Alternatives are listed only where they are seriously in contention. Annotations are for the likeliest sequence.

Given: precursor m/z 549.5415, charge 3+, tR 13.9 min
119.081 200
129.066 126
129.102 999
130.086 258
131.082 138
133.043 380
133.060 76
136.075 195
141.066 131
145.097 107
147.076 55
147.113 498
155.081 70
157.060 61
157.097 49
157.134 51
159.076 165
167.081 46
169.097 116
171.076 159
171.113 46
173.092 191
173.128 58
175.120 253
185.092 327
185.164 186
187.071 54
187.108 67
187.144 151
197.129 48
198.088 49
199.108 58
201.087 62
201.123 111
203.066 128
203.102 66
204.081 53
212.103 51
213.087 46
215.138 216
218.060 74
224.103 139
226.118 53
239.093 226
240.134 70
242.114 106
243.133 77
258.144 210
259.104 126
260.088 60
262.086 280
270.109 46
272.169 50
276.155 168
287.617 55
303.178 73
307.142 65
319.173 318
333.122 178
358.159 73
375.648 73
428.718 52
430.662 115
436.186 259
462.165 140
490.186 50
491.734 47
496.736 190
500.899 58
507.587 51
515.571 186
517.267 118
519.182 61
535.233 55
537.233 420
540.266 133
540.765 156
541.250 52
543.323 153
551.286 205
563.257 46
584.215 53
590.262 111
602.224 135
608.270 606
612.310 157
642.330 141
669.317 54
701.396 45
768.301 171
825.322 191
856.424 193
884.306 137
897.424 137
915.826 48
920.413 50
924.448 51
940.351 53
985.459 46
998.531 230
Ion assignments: 147.113 -> y1 +K, 276.155 -> y2 +E, 436.186 -> y3 +C(cam), 537.233 -> y4 +T, 608.270 -> y5 +A, 768.301 -> y6 +C(cam), 825.322 -> y7 +G, 940.351 -> y8 +D, 262.086 -> b2 +TC(cam), 333.122 -> b3 +A, 462.165 -> b4 +E, 519.182 -> b5 +G, 129.102 -> y1-H2O, 130.086 -> y1-NH3, 258.144 -> y2-H2O, 590.262 -> y5-H2O, 375.648 -> y6-H2O 2+, 602.224 -> b6-H2O, 260.088 -> SDG internal, 133.043 -> imm C(cam)
ID: TC(cam)AEGTSDGC(cam)ATC(cam)EK
P(correct): 99%
Modified residues: carbamidomethylation on C2, carbamidomethylation on C10 and carbamidomethylation on C13 | Monoisotopic mass: 1645.6018 Da | Precursor error: +0.5 ppm | Backbone bonds with an ion: 12 of 14 | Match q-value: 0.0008 | Observed mass: 1645.603 Da | Order taken from the database: T1-C2, T6-S7

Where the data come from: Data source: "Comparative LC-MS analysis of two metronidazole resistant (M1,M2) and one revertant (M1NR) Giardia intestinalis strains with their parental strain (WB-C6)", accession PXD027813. Species of origin: Giardia lamblia ATCC 50803. Sample details: material: trophozoite cells; medium: TYI-S-33; strain: WB-C6; genotype: parental, metronidazole sensitive. The proteins underwent trypsin digestion. The instrument in this experiment was Q Exactive Plus; ions were fragmented by HCD.